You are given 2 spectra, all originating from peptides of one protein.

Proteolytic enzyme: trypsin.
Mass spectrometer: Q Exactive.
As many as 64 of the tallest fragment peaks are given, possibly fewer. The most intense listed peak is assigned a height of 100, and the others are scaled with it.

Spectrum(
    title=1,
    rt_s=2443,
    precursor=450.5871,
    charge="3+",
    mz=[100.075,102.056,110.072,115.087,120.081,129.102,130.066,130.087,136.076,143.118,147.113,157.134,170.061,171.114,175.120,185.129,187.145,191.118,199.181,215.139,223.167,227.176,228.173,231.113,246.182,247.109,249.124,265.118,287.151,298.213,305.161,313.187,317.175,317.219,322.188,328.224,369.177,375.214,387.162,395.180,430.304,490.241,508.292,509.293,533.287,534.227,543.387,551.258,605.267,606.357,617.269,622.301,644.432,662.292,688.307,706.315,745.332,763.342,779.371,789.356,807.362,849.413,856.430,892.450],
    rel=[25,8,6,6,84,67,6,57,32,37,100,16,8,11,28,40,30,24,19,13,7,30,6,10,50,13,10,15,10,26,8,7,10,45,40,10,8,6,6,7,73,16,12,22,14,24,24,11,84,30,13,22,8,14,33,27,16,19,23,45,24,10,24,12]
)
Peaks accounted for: y1 = 147.113; y2 = 246.182; y3 = 317.219; y4 = 430.304; y5 = 543.387; y6 = 644.432; b3 = 375.214; b4 = 490.241; b5 = 605.267; b6 = 706.315; b7 = 807.362; y1-H2O = 129.102; y1-NH3 = 130.087; y2-H2O = 228.173; b6-H2O = 688.307; b7-H2O = 789.356; b7-H2O(2+) = 395.180; a2 = 191.118; a7 = 779.371; internal AV-CO = 143.118; internal LA-CO = 157.134; internal AV = 171.114; internal LA = 185.129; internal TI-CO = 187.145; internal IL-CO = 199.181; internal TI = 215.139; internal IL = 227.176; internal ILA = 298.213; internal TIL = 328.224; internal RDD = 387.162; internal FRDD = 534.227; imm. F = 120.081
ID: AFRDDTTILAVK - 99%

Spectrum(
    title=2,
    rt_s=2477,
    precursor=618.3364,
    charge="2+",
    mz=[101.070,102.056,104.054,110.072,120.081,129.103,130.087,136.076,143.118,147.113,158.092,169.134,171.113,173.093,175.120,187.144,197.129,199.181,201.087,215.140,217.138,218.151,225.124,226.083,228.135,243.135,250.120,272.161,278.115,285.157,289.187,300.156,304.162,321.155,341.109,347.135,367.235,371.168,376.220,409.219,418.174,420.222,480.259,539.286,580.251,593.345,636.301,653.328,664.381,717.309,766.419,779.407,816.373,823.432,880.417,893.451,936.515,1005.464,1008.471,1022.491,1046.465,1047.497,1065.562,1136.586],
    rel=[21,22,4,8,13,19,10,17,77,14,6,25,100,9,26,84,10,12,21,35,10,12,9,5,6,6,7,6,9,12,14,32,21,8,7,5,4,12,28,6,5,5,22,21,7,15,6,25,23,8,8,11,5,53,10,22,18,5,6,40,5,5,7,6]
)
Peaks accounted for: y1 = 147.113; y2 = 218.151; y3 = 289.187; y4 = 376.220; y5 = 539.286; y6 = 653.328; y7 = 766.419; y8 = 823.432; y9 = 936.515; y10 = 1065.562; b2 = 171.113; b3 = 300.156; y1-H2O = 129.103; y1-NH3 = 130.087; y6-NH3 = 636.301; a2 = 143.118; a3 = 272.161; internal AE-CO = 173.093; internal AE = 201.087; internal EL-H2O = 225.124; internal LN = 228.135; internal EL = 243.135; internal NY-CO = 250.120; internal NY = 278.115; internal GLN = 285.157; imm. E = 102.056; imm. Y = 136.076
ID: VAELGLNYSAAK - 99%
Likely also present: TLENDAIAAYR, 2+, precursor 618.82. Ions: y1 = 175.120; b2 = 215.140; y3 = 409.219; y4 = 480.259; y5 = 593.345; y6 = 664.381; y7 = 779.407; y8 = 893.451; y9 = 1022.491

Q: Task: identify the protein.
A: PPM-type phosphatase domain-containing protein (HMPREF9195_01702, A0AA87NLA9, Treponema medium).

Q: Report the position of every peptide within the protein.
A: VAELGLNYSAAK (464-475), AFRDDTTILAVK (476-487).

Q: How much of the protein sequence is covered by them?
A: 5% of the protein: 24 of 490 residues.